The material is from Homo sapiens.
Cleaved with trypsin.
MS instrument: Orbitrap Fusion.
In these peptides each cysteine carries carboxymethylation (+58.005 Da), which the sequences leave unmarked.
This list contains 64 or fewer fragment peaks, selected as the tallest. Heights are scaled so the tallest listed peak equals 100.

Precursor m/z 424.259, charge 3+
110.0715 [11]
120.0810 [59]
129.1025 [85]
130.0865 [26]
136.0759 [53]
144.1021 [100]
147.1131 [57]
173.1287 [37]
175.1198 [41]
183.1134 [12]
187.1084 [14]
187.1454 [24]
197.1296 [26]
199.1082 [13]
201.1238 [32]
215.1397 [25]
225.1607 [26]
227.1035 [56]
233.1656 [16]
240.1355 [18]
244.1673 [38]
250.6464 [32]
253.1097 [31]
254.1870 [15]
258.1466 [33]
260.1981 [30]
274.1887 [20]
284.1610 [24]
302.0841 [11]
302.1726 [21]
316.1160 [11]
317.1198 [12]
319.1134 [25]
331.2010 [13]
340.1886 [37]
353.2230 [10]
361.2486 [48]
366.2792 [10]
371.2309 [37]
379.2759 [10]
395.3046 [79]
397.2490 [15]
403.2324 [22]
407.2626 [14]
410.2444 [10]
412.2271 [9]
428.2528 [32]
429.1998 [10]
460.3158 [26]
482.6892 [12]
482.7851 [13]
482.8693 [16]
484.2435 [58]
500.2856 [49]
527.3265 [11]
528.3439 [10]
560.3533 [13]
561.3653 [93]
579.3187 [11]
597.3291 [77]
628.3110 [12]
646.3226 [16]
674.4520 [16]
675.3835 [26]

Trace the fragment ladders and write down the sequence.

The neutral mass is 1269.755 Da for the 3+ precursor at m/z 424.259.

y series | from C-terminus | start H2O + H+ (19.018):
y1 147.1131: +128.0953 = K
y2 260.1981: +113.0850 = L/I
y3 361.2486: +101.0505 = T
y4 460.3158: +99.0672 = V
y5 561.3653: +101.0495 = T
y6 674.4520: +113.0867 = L/I
Gap from the last y ion to MH+: 596.31 = a gap that this step does not resolve

With a proton (1.007) as the starting point, the b ladder from the N-terminus reads:
b2 258.1466: +257.1393 = tentatively E + K, or R + T, order unknown
b4 484.2435: +226.0969 = tentatively E + P, order unknown
b5 597.3291: +113.0856 = L/I

That gives <gap 257.1393><gap 226.0969>LLTVTLK; these steps do not settle the rest. L is written for L/I.

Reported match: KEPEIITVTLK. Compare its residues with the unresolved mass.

The gap of 257.1393 is KE, calculated 257.138.
The gap of 226.0969 is PE, calculated 226.095.
The peptide's calculated mass is 1269.754 Da.

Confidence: high
Peak annotations:
561.3653,y5
129.1025,y1-H2O
597.3291,b5
484.2435,b4
147.1131,y1
361.2486,y3
340.1886,int PEI
258.1466,b2
260.1981,y2
130.0865,y1-NH3
460.3158,y4
284.1610,int TVT-H2O
302.1726,int TVT
240.1355,b2-H2O
674.4520,y6
579.3187,b5-H2O